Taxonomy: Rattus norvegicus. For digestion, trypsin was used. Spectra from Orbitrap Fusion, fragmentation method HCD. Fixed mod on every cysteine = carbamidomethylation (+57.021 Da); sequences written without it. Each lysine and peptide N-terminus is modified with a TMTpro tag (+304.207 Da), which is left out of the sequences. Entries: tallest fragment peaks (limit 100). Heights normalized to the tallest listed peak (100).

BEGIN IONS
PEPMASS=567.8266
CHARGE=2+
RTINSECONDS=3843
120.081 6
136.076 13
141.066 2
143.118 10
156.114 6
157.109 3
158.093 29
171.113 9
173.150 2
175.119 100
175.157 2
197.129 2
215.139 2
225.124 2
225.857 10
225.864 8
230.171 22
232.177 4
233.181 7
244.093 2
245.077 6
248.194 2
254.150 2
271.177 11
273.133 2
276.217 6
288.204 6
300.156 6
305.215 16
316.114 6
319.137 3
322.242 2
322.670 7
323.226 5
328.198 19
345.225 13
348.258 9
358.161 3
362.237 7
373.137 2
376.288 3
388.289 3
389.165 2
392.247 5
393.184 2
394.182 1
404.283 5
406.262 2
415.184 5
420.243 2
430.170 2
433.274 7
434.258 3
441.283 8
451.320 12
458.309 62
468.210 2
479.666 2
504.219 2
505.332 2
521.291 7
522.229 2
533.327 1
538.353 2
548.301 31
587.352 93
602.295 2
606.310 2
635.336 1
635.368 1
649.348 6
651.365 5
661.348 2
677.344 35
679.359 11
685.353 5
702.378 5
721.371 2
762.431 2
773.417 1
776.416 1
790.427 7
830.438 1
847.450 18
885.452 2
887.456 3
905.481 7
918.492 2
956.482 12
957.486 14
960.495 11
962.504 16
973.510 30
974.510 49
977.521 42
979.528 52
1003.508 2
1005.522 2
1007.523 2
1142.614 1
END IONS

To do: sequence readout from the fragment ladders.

Taking the precursor at m/z 567.8266 with its charge of 2+, we get a neutral mass of 1133.639 Da.

From a start of water plus a proton (19.018), the y ions read from the C-terminal end:
y1 175.119: +156.101 = R
y2 288.204: +113.085 = L/I
y3 345.225: +57.021 = G
y4 458.309: +113.084 = L/I
y5 587.352: +129.043 = E
y6 702.378: +115.026 = D
y7 773.417: +71.039 = A
The gap from the last y ion to the whole peptide (MH+) is 361.23, which corresponds to G with the terminal +304.21

b ions: N-terminus first, starting mass one proton (1.007):
b1 362.237: +361.230 = G with the terminal +304.21
b2 433.274: +71.037 = A
b3 548.301: +115.027 = D
b4 677.344: +129.043 = E
b5 790.427: +113.083 = L/I
b6 847.450: +57.023 = G
The gap from the last b ion to the whole peptide (MH+, less water) is 269.19, which corresponds to a gap consistent with L/I + R

We match the spectrum to GADELGLR, calculated mass 1133.637 Da. The masses do not tell L from I, so that choice is not read from the ladders.

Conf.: secure
Peaks accounted for: 143.118 (internal LG-28), 157.109 (y1-18), 158.093 (y1-17), 171.113 (internal LG), 175.119 (y1), 245.077 (internal DE), 271.177 (y2-17), 288.204 (y2), 300.156 (internal ELG), 305.215 (intact tag), 316.114 (internal ADE), 328.198 (y3-17), 345.225 (y3), 358.161 (internal DEL), 362.237 (b1), 415.184 (internal DELG), 433.274 (b2), 441.283 (y4-17), 458.309 (y4), 548.301 (b3), 587.352 (y5), 649.348 (a4), 677.344 (b4), 685.353 (y6-17), 702.378 (y6), 762.431 (a5), 773.417 (y7), 790.427 (b5), 847.450 (b6)